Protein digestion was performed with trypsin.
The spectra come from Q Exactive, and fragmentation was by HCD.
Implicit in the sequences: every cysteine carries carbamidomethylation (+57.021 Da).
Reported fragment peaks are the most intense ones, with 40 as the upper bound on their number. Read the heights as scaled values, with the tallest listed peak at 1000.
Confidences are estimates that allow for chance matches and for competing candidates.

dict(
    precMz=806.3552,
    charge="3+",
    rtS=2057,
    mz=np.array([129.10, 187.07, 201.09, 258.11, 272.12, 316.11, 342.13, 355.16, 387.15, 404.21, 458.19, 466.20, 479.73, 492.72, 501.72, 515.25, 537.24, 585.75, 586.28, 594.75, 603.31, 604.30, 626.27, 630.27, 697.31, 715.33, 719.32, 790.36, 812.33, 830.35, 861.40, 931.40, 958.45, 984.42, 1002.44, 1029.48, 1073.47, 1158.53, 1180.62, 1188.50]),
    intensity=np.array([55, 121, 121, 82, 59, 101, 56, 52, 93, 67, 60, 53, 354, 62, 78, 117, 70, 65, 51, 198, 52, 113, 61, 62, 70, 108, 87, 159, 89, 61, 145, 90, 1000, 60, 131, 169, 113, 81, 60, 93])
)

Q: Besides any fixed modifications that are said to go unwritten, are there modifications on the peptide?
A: No, nothing to report.

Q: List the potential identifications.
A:
1) ADEAKAEDTAADAEAPAADAEAADK - 99%

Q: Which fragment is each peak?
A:
- y1-H2O, 129.10
- b2, 187.07
- internal EA, 201.09
- internal AAD, 258.11
- internal AEA, 272.12
- b3, 316.11
- internal PAAD, 355.16
- b4, 387.15
- y4, 404.21
- b9^2+, 466.20
- y10^2+, 479.73
- b10-H2O^2+, 492.72
- b10^2+, 501.72
- b5, 515.25
- b11^2+, 537.24
- b12-H2O^2+, 585.75
- b6, 586.28
- b12^2+, 594.75
- y6, 604.30
- b13^2+, 630.27
- b7-H2O, 697.31
- b7, 715.33
- y7, 719.32
- y8, 790.36
- b8-H2O, 812.33
- b8, 830.35
- y9, 861.40
- b9, 931.40
- y10, 958.45
- b10-H2O, 984.42
- b10, 1002.44
- y11, 1029.48
- b11, 1073.47
- y12, 1158.53
- b12, 1188.50

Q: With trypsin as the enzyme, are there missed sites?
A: Cleavage did not occur after K5; the total is 1.

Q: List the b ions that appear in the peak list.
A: b2, b3, b4, b5, b6, b7, b8, b9, b10, b11, b12 and b13.